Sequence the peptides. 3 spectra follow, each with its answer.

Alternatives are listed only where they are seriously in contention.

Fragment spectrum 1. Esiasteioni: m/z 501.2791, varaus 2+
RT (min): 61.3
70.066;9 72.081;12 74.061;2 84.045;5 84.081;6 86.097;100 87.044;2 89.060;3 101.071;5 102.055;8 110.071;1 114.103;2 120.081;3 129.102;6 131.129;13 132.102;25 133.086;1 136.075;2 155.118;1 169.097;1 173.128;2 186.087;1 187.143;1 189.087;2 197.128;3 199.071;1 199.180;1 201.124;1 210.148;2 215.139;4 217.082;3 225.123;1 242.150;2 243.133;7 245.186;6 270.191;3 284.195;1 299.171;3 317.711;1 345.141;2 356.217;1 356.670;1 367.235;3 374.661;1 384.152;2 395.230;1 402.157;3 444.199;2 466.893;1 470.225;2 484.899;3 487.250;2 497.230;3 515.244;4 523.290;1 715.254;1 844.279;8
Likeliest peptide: SEQGLIEIL [0.98]
Modifications: none
Fragment ions: 132.102 (y1 +L), 245.186 (y2 +I), 217.082 (b2 +SE), 345.141 (b3 +Q), 402.157 (b4 +G), 515.244 (b5 +L), 356.217 (y3-H2O), 199.071 (b2-H2O), 384.152 (b4-H2O), 497.230 (b5-H2O), 189.087 (a2), 487.250 (a5), 186.087 (int(QG)), 215.139 (int(IE-CO)), 225.123 (int(IE-H2O)), 243.133 (int(IE)), 284.195 (int(GLI)), 299.171 (int(QGL)), 84.045 (immonium E-H2O), 86.097 (immonium L/I), 101.071 (immonium Q), 102.055 (immonium E)

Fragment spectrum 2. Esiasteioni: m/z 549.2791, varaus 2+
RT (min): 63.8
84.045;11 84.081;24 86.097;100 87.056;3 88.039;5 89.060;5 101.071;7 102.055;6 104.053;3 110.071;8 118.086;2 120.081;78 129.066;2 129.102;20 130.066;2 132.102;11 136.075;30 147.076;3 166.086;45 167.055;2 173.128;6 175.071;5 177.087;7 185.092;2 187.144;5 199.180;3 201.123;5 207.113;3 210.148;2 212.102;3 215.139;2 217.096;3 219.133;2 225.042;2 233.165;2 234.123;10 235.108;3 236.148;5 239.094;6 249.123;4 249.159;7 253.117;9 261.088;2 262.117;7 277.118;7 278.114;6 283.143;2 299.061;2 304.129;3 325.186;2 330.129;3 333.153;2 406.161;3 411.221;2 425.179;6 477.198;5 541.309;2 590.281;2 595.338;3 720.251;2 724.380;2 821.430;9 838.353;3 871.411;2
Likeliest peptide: FEEALQTIF [0.95]
Modifications: none
Fragment ions: 166.086 (y1 +F), 277.118 (b2 +FE), 406.161 (b3 +E), 477.198 (b4 +A), 590.281 (b5 +L), 249.123 (a2), 187.144 (int(TI-CO)), 215.139 (int(TI)), 330.129 (int(EEA)), 84.045 (immonium E-H2O), 86.097 (immonium L/I), 101.071 (immonium Q), 102.055 (immonium E), 120.081 (immonium F)

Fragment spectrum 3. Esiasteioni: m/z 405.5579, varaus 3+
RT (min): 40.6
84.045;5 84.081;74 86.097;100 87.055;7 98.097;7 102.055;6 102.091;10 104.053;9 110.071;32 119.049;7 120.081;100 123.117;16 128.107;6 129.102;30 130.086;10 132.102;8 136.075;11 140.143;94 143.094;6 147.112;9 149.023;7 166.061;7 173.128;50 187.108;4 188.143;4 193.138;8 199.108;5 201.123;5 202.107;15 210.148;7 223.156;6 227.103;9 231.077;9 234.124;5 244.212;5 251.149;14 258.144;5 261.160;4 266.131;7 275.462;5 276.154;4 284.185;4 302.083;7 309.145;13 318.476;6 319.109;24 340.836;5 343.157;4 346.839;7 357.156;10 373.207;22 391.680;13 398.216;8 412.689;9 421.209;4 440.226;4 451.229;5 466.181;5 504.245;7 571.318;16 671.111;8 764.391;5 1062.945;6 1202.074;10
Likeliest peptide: SLLHFIMPEK [0.99]
Modifications: none
Fragment ions: 147.112 (y1 +K), 276.154 (y2 +E), 373.207 (y3 +P), 187.108 (y3++), 504.245 (y4 +M), 764.391 (y6 +FI), 451.229 (y7++ +H), 201.123 (b2 +SL), 129.102 (y1-H2O), 130.086 (y1-NH3), 258.144 (y2-H2O), 173.128 (a2), 398.216 (int(LHF)), 84.045 (immonium E-H2O), 84.081 (immonium K-NH3), 86.097 (immonium L/I), 102.055 (immonium E), 104.053 (immonium M), 110.071 (immonium H), 120.081 (immonium F)

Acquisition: Sample origin: Homo sapiens. Immunopeptidomes of renal cell carcinoma tumours from 13 patients were profiled to find tumour-specific HLA class I ligands and neoantigens. Patient exome sequencing gave personalised protein databases. Peptides were identified by database search and de novo sequencing, and each tumour's peptides were fractionated and run as a fraction series. Tissue pulverised and lysed; HLA class I complexes immunopurified with W6/32 antibody on Protein G; peptides eluted in 10% acetic acid; offline RP-HPLC into 11 pooled fractions; nano LC-MS/MS on Q Exactive, label-free. Data were acquired on peptides that had not been treated with a protease. Instrument used: Q Exactive HF.